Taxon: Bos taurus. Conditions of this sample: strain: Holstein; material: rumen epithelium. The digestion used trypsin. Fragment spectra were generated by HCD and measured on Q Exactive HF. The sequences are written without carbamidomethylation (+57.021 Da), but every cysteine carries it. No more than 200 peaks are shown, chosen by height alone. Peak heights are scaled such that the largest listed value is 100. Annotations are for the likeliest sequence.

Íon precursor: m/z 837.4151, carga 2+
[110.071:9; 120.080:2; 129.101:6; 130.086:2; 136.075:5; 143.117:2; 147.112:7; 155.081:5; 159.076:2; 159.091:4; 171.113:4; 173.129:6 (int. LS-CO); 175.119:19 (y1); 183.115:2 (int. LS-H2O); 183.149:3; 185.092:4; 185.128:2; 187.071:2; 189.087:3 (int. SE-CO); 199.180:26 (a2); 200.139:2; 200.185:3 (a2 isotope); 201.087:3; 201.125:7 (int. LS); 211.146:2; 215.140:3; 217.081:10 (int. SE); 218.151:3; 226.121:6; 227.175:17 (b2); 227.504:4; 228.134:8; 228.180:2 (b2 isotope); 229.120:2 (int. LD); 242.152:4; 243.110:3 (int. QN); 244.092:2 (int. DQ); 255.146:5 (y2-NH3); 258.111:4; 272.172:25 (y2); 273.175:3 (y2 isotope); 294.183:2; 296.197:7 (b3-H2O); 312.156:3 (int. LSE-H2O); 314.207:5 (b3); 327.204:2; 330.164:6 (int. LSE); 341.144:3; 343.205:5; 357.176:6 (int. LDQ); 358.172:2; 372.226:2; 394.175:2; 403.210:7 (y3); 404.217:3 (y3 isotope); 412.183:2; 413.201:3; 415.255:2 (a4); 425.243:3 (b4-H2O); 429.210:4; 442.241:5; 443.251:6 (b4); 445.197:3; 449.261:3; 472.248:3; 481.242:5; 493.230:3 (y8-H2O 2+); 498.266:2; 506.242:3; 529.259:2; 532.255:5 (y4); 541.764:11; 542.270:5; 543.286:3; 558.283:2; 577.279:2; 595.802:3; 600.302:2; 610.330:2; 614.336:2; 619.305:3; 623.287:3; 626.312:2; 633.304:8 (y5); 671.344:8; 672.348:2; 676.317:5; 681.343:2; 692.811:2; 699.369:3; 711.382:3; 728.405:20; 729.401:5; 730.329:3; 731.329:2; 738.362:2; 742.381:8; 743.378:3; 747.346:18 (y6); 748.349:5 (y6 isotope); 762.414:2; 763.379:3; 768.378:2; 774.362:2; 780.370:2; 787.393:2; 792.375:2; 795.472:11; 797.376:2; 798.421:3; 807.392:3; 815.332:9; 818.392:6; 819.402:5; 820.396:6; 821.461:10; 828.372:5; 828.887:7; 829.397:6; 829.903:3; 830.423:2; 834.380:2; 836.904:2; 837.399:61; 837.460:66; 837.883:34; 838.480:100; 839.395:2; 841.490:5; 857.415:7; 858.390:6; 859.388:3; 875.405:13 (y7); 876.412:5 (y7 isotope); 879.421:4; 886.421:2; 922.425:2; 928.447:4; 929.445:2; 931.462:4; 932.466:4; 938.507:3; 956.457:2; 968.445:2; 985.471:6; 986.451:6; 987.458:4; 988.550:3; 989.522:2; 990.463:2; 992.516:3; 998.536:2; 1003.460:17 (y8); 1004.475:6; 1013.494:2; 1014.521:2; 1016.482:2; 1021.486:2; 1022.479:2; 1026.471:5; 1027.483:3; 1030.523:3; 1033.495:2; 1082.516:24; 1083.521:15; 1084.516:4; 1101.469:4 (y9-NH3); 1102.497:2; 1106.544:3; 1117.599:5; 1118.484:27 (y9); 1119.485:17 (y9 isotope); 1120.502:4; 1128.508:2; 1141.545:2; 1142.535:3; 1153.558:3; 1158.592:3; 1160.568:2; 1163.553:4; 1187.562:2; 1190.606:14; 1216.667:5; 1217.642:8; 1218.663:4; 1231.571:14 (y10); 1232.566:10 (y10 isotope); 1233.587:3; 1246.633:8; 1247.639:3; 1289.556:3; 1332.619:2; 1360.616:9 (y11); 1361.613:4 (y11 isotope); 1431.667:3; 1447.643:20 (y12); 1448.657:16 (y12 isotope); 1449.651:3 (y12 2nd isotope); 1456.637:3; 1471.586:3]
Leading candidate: LLSELDQQNTEMPR
Confidence: 99%
Modifications: none
Elemental formula: C69H116N20O26S
Theoretical neutral mass: 1672.8090 Da
Precursor mass error: +3.9 ppm
Cleavages seen: 12 of 13
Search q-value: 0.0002
From protein: Double-stranded RNA-binding protein Staufen homolog 1 (STAU1, A0AAA9S8L6)
Species: Bos taurus
Measured neutral mass: 1672.816 Da
Residues the ladder does not order: none